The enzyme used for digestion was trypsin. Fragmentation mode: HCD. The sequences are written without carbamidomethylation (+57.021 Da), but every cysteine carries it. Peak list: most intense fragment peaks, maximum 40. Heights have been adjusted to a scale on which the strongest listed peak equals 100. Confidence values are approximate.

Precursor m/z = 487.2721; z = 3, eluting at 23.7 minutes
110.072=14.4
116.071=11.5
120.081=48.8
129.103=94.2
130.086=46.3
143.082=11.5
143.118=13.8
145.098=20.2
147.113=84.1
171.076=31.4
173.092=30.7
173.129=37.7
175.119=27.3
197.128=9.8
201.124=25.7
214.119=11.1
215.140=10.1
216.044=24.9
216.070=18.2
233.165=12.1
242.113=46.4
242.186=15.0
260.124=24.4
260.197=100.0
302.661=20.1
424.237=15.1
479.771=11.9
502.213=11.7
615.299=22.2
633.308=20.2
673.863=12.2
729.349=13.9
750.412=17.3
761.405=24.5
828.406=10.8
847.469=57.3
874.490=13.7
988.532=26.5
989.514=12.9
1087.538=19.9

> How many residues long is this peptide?
Residues: 13.

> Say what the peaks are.
147.113  y1
260.197  y2
633.308  y5
761.405  y6
874.490  y7
988.532  y8
673.863  y12(2+)
201.124  b2
129.103  y1-H2O
130.086  y1-NH3
242.186  y2-H2O
615.299  y5-H2O
173.129  a2
242.113  internal-STA-H2O
260.124  internal-STA
502.213  internal-KEED

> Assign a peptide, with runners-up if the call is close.
  ISTAVNLKEEDIK (almost certain)

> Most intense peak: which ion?
m/z 260.197 = y2; the last 2 residues (IK), charge 1+.

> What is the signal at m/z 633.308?
The signal at m/z 633.308 corresponds to y5, namely the last 5 residues (EEDIK), charge 1+.